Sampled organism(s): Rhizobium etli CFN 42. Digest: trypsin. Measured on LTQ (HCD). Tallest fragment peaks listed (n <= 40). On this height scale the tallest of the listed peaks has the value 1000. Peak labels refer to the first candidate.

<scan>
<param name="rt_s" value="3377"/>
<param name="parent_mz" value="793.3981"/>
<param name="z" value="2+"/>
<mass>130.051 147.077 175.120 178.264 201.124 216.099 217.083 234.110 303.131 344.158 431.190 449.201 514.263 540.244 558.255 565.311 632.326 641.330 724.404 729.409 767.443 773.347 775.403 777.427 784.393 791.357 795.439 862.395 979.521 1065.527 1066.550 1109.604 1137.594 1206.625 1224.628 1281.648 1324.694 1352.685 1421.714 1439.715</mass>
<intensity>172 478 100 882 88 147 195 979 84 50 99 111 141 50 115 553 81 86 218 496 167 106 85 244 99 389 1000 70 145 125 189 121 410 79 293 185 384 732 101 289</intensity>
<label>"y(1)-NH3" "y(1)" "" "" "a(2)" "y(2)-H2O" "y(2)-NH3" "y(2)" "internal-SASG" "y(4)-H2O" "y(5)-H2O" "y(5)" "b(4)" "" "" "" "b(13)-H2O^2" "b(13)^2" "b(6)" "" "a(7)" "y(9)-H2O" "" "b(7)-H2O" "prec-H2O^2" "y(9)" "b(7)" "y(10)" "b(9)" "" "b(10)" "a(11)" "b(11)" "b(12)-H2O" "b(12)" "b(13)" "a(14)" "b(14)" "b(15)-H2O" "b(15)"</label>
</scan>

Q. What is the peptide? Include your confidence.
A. EVERPLAPSSASGASQ - 0.99